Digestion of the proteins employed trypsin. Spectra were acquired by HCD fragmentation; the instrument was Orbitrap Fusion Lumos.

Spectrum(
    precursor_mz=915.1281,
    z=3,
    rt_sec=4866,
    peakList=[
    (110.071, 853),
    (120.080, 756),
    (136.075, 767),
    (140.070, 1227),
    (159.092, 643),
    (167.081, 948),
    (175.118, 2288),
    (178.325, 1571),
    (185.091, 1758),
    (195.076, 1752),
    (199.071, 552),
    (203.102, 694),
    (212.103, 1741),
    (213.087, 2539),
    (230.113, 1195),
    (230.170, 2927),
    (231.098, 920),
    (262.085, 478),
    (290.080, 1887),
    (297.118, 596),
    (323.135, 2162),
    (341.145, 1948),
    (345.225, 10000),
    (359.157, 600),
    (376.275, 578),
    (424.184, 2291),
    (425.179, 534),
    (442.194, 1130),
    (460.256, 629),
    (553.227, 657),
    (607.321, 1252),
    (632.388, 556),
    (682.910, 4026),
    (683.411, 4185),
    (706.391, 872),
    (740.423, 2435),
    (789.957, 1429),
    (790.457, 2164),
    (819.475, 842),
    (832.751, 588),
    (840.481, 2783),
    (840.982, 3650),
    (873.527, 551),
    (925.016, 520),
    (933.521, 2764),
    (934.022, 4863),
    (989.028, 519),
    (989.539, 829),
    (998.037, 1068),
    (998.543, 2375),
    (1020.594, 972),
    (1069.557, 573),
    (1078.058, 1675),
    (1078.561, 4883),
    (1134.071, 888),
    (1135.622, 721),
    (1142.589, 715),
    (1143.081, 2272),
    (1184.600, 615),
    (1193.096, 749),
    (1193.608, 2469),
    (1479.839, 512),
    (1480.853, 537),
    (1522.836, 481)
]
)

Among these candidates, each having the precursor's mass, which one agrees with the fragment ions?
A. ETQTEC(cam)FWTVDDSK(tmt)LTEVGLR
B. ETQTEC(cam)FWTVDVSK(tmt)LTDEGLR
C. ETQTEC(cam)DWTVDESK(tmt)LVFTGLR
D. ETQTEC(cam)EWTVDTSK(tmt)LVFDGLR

ETQTEC(cam)EWTVDTSK(tmt)LVFDGLR, option D.

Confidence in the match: probable, 90%
Assignments: y3 = 345.225 | y14(2+) M+1 = 934.022 | y10(2+) M+1 = 683.411 | y10(2+) = 682.910 | y13(2+) M+1 = 840.982 | tag ion = 230.170 | y13(2+) = 840.481 | y14(2+) = 933.521 | b2-H2O = 213.087 | y11(2+) = 740.423 | y15(2+) M+1 = 998.543 | y1 = 175.118 | y12(2+) M+1 = 790.457 | b3-H2O = 341.145 | int. EC(cam) = 290.080 | int. TQ-H2O = 212.103 | y16(2+) = 1078.058 | y12(2+) = 789.957 | y5 = 607.321 | int. TQ = 230.113 | b4-H2O = 442.194 | y15(2+) = 998.037 | b2 = 231.098 | y17-NH3(2+) = 1134.071 | y6 = 706.391 | y7 = 819.475 | immonium F = 120.080 | y18(2+) = 1193.096 | y17(2+) = 1142.589 | a2 = 203.102 | immonium W = 159.092 | y4 = 460.256 | y18-NH3(2+) = 1184.600 | b3 = 359.157 | y9(2+) = 632.388 | y11 M+1 = 1480.853 | y14-NH3(2+) = 925.016 | y11 = 1479.839 | int. EC(cam)-CO = 262.085